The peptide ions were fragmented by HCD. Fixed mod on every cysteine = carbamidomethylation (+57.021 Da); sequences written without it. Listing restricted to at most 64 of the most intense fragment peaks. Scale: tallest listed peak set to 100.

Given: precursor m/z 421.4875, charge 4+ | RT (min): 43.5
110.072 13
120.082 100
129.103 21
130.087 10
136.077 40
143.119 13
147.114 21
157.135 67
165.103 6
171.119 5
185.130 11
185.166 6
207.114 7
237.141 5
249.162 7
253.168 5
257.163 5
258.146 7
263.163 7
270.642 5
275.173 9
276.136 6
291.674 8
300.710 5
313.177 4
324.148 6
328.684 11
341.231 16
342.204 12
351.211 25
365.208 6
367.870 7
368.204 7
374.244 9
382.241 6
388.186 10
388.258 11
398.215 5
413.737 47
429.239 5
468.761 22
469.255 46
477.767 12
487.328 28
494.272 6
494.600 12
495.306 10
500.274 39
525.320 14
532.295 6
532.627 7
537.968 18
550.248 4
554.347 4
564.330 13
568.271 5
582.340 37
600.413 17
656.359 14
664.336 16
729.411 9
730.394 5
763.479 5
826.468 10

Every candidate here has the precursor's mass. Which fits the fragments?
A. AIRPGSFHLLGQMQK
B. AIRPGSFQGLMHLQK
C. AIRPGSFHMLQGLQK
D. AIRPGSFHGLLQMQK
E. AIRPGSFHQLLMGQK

B
How many b and y ions does each candidate match? 14 for A, 22 for B, 15 for C, 14 for D and 14 for E.

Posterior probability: 0.99
Annotation: 147.114 y1 +K; 275.173 y2 +Q; 388.258 y3 +L; 525.320 y4 +H; 263.163 y4^2; 656.359 y5 +M; 328.684 y5^2; 826.468 y7 +GL; 413.737 y7^2; 477.767 y8^2 +Q; 367.870 y9^3 +F; 500.274 y13^3; 537.968 y14^3 +I; 185.130 b2 +AI; 341.231 b3 +R; 171.119 b3^2; 495.306 b5 +PG; 582.340 b6 +S; 291.674 b6^2; 729.411 b7 +F; 365.208 b7^2; 429.239 b8^2 +Q; 129.103 y1-18; 130.087 y1-17; 257.163 y2-18; 258.146 y2-17; 469.255 y8-17^2; 564.330 b6-18; 157.135 a2; 554.347 a6; 276.136 internal-FQ; 398.215 internal-RPGS; 110.072 imm. H; 120.082 imm. F; 368.204 y9^3 13C